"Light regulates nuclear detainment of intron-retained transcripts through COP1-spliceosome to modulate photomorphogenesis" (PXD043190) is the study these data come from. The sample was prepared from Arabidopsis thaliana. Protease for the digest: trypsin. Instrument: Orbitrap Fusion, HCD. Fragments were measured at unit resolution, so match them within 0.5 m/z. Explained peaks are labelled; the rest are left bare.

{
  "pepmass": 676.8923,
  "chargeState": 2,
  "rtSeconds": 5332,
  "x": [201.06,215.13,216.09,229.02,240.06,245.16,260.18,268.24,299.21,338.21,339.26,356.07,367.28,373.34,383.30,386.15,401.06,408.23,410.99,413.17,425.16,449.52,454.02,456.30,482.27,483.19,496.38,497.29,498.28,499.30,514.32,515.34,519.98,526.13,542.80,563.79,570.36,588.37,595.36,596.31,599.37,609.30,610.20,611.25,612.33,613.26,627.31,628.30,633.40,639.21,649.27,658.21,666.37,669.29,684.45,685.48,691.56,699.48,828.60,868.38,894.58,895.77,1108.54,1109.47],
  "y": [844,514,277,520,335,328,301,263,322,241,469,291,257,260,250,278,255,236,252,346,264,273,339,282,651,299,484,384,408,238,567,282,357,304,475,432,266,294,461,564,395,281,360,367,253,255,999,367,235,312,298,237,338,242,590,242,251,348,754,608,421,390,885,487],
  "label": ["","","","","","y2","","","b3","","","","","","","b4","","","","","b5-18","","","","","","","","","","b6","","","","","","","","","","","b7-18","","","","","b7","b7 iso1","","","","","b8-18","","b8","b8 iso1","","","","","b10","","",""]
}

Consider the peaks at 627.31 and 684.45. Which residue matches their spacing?
The interval measures 57.14 and matches glycine (G), residue mass 57.02.

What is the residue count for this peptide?
It has 14 residues.

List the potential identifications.
IGQSGAIGPLVDLL
Probability: 0.99

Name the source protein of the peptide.
U-box domain-containing protein 4 (PUB4, O22193), residues 661 to 674 (not unique: other genes encoding it, 2).